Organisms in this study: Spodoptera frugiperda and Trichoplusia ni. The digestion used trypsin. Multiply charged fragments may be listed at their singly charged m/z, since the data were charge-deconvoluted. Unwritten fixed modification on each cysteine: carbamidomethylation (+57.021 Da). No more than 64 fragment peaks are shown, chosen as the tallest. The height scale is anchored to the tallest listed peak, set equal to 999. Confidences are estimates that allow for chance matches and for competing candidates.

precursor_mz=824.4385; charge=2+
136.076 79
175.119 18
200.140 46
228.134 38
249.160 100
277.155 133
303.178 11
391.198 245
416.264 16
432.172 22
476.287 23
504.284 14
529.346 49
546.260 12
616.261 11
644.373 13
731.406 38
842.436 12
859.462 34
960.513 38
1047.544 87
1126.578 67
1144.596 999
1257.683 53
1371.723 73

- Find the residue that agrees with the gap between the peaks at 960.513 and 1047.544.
  The gap amounts to 87.031; the matching residue is serine (S) at residue mass 87.032.

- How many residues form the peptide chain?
  Residues: 14.

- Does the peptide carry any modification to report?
  None to report.

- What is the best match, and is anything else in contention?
  * YLNLPSTQSDILQR (0.99)

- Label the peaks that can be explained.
  136.076 Y immonium, 175.119 y1, 200.140 int(LN-CO), 228.134 int(LN), 249.160 a2, 277.155 b2, 303.178 y2, 391.198 b3, 416.264 y3, 432.172 int(TQSD), 476.287 a4, 504.284 b4, 529.346 y4, 616.261 int(PSTQSD), 644.373 y5, 731.406 y6, 842.436 y7-NH3, 859.462 y7, 960.513 y8, 1047.544 y9, 1126.578 y10-H2O, 1144.596 y10, 1257.683 y11, 1371.723 y12

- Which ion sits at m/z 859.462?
  Peak m/z 859.462 -> y7: the last 7 residues (QSDILQR), charge 1+.

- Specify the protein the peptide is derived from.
  Nuclear receptor-binding factor 2-like (LOC113497983, A0A7E5VZW8, Trichoplusia ni), residues 201 to 214.

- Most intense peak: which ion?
  The ion y10 accounts for m/z 1144.596: the last 10 residues (PSTQSDILQR), charge 1+.

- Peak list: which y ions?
  y1, y2, y3, y4, y5, y6, y7, y8, y9, y10, y11 and y12.